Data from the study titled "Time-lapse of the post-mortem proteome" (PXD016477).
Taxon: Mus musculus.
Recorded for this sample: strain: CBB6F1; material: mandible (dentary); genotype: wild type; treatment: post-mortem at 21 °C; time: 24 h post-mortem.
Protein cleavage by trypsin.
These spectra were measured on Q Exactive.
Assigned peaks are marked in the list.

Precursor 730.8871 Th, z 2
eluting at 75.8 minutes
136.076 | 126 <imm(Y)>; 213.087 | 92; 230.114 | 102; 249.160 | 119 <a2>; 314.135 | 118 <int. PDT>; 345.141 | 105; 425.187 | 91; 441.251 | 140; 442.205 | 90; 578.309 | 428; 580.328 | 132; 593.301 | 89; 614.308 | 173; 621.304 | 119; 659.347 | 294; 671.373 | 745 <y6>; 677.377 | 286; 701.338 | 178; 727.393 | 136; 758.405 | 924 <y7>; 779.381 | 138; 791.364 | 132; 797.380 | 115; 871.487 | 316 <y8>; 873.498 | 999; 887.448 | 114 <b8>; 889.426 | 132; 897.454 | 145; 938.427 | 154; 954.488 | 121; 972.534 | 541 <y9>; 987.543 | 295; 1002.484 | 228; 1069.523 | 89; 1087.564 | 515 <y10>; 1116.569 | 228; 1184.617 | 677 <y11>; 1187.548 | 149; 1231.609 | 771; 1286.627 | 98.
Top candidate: YLPDTLSPADQLK (very strong)
Modifications: none | Chemical formula: C66H105N15O22 | Precursor error: +2.6 ppm | Explained intensity: 40% | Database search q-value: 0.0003 | From protein: Mitochondrial proton/calcium exchanger protein (Letm1, Q9Z2I0) | Position in protein: 421-433 | Protein's organism: Mus musculus | Neutral mass: 1459.760 Da | Specificity: one end was not made by the enzyme | Order not fixed by the main ion series: Y1-L2, A9-K13